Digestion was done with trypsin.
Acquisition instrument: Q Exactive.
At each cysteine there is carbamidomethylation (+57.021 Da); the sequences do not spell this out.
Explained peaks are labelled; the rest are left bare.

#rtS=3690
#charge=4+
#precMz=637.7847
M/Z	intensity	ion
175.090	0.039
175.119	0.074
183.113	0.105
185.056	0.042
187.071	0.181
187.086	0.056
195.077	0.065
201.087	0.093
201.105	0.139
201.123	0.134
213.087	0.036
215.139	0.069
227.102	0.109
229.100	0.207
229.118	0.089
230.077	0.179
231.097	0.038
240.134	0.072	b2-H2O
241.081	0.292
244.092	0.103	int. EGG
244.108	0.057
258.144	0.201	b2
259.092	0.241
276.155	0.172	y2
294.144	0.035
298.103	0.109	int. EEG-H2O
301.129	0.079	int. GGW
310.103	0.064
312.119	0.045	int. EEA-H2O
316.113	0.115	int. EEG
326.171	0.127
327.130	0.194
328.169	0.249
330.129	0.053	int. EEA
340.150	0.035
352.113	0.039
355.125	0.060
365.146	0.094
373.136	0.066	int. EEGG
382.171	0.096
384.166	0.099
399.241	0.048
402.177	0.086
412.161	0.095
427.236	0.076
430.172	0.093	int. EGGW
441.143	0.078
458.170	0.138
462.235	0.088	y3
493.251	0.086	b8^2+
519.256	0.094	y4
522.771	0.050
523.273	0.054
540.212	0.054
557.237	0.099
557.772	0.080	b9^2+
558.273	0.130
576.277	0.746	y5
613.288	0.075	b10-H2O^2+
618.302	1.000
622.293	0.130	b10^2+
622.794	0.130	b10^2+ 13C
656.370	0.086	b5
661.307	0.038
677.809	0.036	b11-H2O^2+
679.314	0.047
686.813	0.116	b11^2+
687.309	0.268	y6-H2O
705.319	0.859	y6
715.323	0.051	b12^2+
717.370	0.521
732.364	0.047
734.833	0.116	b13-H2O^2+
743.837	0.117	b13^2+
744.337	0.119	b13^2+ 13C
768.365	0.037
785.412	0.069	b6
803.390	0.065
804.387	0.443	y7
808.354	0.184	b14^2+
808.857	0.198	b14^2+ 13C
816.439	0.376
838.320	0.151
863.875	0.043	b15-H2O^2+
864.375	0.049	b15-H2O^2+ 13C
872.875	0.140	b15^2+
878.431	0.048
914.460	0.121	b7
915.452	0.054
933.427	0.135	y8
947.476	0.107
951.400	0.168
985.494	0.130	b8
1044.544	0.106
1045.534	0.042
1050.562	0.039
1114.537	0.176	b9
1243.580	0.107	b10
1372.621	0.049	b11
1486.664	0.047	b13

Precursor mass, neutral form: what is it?
2547.110 Da, i.e. (m/z − 1.00728) × 4.

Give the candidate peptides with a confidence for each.
KERLEEEAEEEGGEEVEGGWEK
P(correct): 90%

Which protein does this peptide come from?
Eukaryotic translation initiation factor 3 subunit C (EIF3C, E6ZH39), residues 283 to 304.

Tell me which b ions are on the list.
b2, b5, b6, b7, b8, b9, b10, b11, b12, b13, b14 and b15.

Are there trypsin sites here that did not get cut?
2, after K1 and R3.

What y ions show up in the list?
y2, y3, y4, y5, y6, y7 and y8.